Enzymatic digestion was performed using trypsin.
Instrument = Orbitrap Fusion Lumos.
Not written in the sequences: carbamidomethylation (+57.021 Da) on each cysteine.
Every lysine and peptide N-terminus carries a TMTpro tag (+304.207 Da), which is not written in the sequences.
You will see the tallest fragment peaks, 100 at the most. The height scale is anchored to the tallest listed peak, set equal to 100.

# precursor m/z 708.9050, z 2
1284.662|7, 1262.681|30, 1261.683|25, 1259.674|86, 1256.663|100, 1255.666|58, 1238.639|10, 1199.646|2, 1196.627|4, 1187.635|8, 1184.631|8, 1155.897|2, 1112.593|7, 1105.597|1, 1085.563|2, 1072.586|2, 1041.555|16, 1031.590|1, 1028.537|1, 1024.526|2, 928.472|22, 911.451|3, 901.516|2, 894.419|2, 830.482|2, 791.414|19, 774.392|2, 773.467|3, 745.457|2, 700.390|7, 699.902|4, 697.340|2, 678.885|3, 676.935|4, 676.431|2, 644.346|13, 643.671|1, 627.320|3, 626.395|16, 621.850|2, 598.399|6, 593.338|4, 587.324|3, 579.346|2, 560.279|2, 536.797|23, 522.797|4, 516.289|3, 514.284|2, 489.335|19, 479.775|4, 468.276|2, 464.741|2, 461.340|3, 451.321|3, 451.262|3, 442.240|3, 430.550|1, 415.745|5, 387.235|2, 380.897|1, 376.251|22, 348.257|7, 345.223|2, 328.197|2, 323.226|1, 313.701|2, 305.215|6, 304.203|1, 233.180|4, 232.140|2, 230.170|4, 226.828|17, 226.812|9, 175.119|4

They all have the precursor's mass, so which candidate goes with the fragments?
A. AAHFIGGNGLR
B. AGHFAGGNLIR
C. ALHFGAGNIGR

Choose C, ALHFGAGNIGR. Matched b and y fragment ions: 11 for A, 4 for B and 23 for C.

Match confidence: 99%
Assigned peaks: {"175.119": "y1", "232.140": "y2", "305.215": "whole tag", "328.197": "y3-NH3", "345.223": "y3", "348.257": "a1", "376.251": "b1", "415.745": "b5²⁺", "442.240": "y4-NH3", "451.262": "b6²⁺", "461.340": "a2", "464.741": "y9²⁺", "479.775": "b7²⁺", "489.335": "b2", "516.289": "y5", "536.797": "b8²⁺", "587.324": "y6", "593.338": "b9²⁺", "598.399": "a3", "621.850": "b10²⁺", "626.395": "b3", "627.320": "y7-NH3", "644.346": "y7", "699.902": "prec-H2O²⁺", "700.390": "prec-NH3²⁺", "773.467": "b4", "774.392": "y8-NH3", "791.414": "y8", "830.482": "b5", "901.516": "b6", "911.451": "y9-NH3", "928.472": "y9", "1024.526": "y10-NH3", "1041.555": "y10", "1072.586": "b8"}